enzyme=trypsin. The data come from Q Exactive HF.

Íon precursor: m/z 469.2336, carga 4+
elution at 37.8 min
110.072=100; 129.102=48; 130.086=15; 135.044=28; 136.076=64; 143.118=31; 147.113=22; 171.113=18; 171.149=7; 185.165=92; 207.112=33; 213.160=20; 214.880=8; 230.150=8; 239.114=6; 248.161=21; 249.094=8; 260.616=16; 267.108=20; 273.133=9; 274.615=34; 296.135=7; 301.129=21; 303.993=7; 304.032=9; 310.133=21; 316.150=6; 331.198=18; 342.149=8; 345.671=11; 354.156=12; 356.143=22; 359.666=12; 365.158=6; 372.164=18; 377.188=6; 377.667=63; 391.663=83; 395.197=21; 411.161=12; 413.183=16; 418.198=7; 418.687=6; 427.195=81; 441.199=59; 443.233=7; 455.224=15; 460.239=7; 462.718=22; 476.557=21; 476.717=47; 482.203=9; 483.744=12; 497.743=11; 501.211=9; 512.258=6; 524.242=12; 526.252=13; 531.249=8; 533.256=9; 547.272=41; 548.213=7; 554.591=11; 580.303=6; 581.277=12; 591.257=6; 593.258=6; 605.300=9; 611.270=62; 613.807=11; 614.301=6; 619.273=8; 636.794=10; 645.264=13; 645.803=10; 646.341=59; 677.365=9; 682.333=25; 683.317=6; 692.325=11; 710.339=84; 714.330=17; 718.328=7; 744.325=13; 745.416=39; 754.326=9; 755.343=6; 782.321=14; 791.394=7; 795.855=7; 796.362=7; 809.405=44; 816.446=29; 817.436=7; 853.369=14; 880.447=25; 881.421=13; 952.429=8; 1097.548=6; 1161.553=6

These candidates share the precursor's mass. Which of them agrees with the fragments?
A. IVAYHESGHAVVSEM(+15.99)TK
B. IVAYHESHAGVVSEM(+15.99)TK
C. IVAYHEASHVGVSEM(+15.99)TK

A, which is IVAYHESGHAVVSEM(+15.99)TK. Matched b and y fragment ions: 18 for A, 16 for B and 14 for C.

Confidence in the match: 0.99
Peaks accounted for: Imm-H (110.072) | a2 (185.165) | y6 (710.339) | Imm-Y (136.076) | y5 (611.270) | y6-CH4SO (646.341) | y1-H2O (129.102) | y7 (809.405) | y5-CH4SO (547.272) | y8-CH4SO (816.446) | y13-CH4SO++ (682.333) | y8 (880.447) | y1 (147.113) | y2 (248.161) | y13+++ (476.557) | y3 (395.197) | b2 (213.160) | internal-AYH (372.164) | y3-CH4SO (331.198) | y13++ (714.330) | y1-NH3 (130.086) | y4 (524.242) | y11++ (581.277) | internal-HESG (411.161) | y12-CH4SO++ (613.807) | y15+++ (554.591) | y6-H2O (692.325) | b9++ (497.743) | y12-H2O++ (636.794) | y12++ (645.803) | internal-AYHE (501.211) | b10++ (533.256) | y2-H2O (230.150) | y7-H2O (791.394) | y14++ 13C (796.362) | y4-CH4SO (460.239) | y14++ (795.855) | y5-H2O (593.258) | y11 (1161.553) | y3-H2O (377.188) | internal-VSE (316.150)